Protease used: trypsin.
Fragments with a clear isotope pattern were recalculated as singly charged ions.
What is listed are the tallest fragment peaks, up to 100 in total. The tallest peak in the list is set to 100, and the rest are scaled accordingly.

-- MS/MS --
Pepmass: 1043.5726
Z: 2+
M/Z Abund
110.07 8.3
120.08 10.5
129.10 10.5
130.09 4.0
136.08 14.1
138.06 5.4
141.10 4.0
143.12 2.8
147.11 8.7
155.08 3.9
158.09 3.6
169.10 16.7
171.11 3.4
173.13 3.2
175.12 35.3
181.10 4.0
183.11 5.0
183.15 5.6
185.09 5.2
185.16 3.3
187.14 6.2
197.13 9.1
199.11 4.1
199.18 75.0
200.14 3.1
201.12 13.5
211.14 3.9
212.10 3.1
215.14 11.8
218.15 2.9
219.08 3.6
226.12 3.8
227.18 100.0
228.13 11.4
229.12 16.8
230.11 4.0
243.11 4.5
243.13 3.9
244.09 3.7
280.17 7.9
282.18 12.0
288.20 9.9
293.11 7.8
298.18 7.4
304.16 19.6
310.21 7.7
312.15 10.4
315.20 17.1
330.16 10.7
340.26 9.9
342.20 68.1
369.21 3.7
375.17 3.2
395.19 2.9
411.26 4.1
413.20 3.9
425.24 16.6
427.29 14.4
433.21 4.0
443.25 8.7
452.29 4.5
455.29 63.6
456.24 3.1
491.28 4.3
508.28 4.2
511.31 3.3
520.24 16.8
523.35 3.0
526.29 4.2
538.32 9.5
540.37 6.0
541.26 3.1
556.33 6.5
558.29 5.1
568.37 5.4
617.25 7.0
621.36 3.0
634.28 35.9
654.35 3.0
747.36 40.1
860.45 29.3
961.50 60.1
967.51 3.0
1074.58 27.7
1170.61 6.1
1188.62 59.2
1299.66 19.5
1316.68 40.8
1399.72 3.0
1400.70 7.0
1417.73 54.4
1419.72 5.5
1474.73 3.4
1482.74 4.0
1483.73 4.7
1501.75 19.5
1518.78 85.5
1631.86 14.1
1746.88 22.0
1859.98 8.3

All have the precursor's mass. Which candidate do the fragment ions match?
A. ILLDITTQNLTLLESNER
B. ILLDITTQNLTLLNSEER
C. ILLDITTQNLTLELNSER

Best fit: B

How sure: 0.99
Peak identities: 175.12 y1+ +R, 304.16 y2+ +E, 433.21 y3+ +E, 520.24 y4+ +S, 634.28 y5+ +N, 747.36 y6+ +L, 860.45 y7+ +L, 961.50 y8+ +T, 1074.58 y9+ +L, 1188.62 y10+ +N, 1316.68 y11+ +Q, 1417.73 y12+ +T, 1518.78 y13+ +T, 1631.86 y14+ +I, 1746.88 y15+ +D, 1859.98 y16+ +L, 227.18 b2+ +IL, 340.26 b3+ +L, 455.29 b4+ +D, 568.37 b5+ +I, 158.09 y1-NH3+, 617.25 y5-NH3+, 1170.61 y10-H2O+, 1299.66 y11-NH3+, 1399.72 y12-H2O+, 1400.70 y12-NH3+, 1501.75 y13-NH3+, 199.18 a2+, 427.29 a4+, 540.37 a5+, 187.14 IT-CO internal, 197.13 IT-H2O internal, 200.14 NL-CO internal, 201.12 LD-CO internal, 212.10 TQ-H2O internal, 215.14 IT internal, 228.13 NL internal, 229.12 LD internal, 230.11 TQ internal, 243.11 QN internal, 312.15 DIT-H2O internal, 330.16 DIT internal, 342.20 LLD internal, 443.25 LDIT internal